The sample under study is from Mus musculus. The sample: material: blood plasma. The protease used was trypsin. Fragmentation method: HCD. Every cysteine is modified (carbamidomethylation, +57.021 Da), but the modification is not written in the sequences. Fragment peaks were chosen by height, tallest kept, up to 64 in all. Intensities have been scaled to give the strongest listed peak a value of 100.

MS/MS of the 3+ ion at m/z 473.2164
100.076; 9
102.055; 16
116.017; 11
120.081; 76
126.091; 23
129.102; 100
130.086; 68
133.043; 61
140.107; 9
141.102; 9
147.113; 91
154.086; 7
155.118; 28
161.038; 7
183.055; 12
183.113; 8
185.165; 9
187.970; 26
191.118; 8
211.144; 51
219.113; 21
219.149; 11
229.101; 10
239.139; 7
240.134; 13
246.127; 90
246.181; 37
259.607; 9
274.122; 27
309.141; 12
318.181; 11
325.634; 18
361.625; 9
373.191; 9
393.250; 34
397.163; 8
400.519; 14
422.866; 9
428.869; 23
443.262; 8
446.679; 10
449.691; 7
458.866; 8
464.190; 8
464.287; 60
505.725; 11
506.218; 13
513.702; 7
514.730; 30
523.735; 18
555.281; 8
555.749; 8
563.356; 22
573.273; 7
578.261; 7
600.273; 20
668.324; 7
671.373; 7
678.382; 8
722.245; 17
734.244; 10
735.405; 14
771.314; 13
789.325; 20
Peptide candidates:
1. CLVEKGDVAFVK and an iron(III) ion in place of three protons (+52.911 Da), position not fixed by the fragments	90%
Observed mass: 1416.627 Da
Fragment annotation:
* 147.11 = y_1 +K
* 246.18 = y_2 +V
* 393.25 = y_3 +F
* 464.29 = y_4 +A
* 563.36 = y_5 +V
* 678.38 = y_6 +D
* 735.41 = y_7 +G
* 274.12 = b_2 +CL
* 373.19 = b_3 +V
* 129.10 = y_1-H2O
* 130.09 = y_1-NH3
* 722.25 = b_6-H2O
* 361.63 = b_6-H2O²⁺
* 133.04 = a_1
* 246.13 = a_2
* 191.12 = int AF-CO
* 219.11 = int AF
* 318.18 = int VAF
* 120.08 = immonium F